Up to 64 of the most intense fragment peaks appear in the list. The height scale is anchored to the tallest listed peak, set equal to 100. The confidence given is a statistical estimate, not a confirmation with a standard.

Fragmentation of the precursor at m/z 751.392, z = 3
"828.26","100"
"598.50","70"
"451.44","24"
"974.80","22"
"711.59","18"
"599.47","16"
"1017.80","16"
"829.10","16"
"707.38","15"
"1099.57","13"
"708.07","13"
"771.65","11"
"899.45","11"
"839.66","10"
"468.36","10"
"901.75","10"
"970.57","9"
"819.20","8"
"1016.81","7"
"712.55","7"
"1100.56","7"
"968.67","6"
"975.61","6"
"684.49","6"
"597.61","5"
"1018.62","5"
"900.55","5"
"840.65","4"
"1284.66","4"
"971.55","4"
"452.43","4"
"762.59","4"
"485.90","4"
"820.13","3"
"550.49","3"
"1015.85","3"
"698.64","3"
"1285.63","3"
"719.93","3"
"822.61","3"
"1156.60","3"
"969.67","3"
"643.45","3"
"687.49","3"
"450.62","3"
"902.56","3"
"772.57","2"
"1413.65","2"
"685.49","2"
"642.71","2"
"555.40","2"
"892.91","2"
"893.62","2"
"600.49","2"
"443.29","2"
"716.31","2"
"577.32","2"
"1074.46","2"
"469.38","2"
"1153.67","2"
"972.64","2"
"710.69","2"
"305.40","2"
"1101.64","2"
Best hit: [+304.2054]-YSESQAEGQEQLFK[+304.2054] (confidence 99%)
Modifications: an iTRAQ 8-plex tag on the N-terminus and an iTRAQ 8-plex tag on K14
Calculated mass: 2251.1582 Da
Backbone bonds with an ion: 12 of 13
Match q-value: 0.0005
Residues the ladder does not order: S4-Q5
Identified fragments:
451.44	y1+
452.43	y1+ 13C
468.36	b1+
469.38	b1+ 13C
550.49	b7++
555.40	b2+
598.50	y2+
599.47	y2+ 13C
684.49	b3+
685.49	b3+ 13C
707.38	b10++
711.59	y3+
712.55	y3+ 13C
762.59	b11-H2O++
771.65	b11++
819.20	b12-H2O++
822.61	y4-NH3+
828.26	b12++
839.66	y4+
840.65	y4+ 13C
899.45	b5+
900.55	b5+ 13C
901.75	b13++
968.67	y5+
969.67	y5+ 13C
970.57	b6+
971.55	b6+ 13C
1099.57	b7+
1100.56	b7+ 13C
1153.67	y7+
1156.60	b8+
1284.66	b9+
1285.63	b9+ 13C
1413.65	b10+

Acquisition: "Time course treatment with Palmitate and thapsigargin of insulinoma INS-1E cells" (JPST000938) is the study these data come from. This sample is of Rattus rattus origin. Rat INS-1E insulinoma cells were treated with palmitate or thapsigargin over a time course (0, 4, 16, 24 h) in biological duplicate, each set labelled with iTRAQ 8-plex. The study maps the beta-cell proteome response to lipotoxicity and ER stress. Sample conditions: material: INS-1E insulinoma cells; strain: INS-1E. The digest was prepared with trypsin. Acquisition details: instrument LTQ Orbitrap Velos, fragmentation CID. MS2 resolution: low (0.5 m/z tolerance).